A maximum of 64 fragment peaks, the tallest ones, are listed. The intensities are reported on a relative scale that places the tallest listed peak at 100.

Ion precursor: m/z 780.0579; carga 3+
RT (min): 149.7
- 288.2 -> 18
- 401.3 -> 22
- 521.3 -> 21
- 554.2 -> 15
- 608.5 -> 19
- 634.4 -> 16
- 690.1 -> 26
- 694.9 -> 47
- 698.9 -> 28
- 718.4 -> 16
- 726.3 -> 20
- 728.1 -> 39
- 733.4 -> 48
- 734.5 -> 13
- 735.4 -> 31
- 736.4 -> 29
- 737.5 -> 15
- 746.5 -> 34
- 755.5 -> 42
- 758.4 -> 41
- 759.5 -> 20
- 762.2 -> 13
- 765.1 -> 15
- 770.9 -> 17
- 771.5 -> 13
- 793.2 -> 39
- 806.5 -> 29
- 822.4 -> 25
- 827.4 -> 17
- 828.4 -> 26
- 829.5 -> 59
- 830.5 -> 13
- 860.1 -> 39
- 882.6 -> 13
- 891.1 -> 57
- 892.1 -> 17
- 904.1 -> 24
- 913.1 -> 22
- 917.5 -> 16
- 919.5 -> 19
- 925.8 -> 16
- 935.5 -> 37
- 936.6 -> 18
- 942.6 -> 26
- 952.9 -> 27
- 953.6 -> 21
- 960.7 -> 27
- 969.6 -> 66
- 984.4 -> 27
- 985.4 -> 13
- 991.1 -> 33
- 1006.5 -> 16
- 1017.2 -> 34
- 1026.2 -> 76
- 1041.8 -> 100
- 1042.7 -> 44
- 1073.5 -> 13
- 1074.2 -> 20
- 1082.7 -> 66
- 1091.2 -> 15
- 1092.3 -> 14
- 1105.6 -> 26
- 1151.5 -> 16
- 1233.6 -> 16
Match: N(deam)ETHATYSNTLYLADEIIIR
Assignment confidence: 0.55
Alternatives: NETHATYSN(deam)TLYLADEIIIR - 0.30
The fragments leave the site open.
Protein: Uromodulin (UMOD, P07911)
Location: 396-415
Fragment assignments for the leading candidate: 288.2 -> y2+; 401.3 -> y3+; 554.2 -> b5+; 608.5 -> b11-H2O++; 698.9 -> b12++ or y18+++; 746.5 -> b13-H2O++; 755.5 -> b13++; 758.4 -> y6+; 759.5 -> y6+ isotope; 829.5 -> y7+; 830.5 -> y7+ isotope; 904.1 -> b16-H2O++; 913.1 -> b16++; 942.6 -> y8+; 969.6 -> b17++; 1026.2 -> b18++; 1073.5 -> b19-H2O++; 1082.7 -> b19++; 1105.6 -> y9+; 1233.6 -> b11+

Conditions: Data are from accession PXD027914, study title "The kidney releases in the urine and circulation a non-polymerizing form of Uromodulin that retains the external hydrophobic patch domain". The material is from Homo sapiens. Experimental condition: method: Orbitrap Fusion Lumos, trypsin digest, CID. Protease used: trypsin. Fragmentation mode: CID. Fragment tolerance: 0.5 m/z.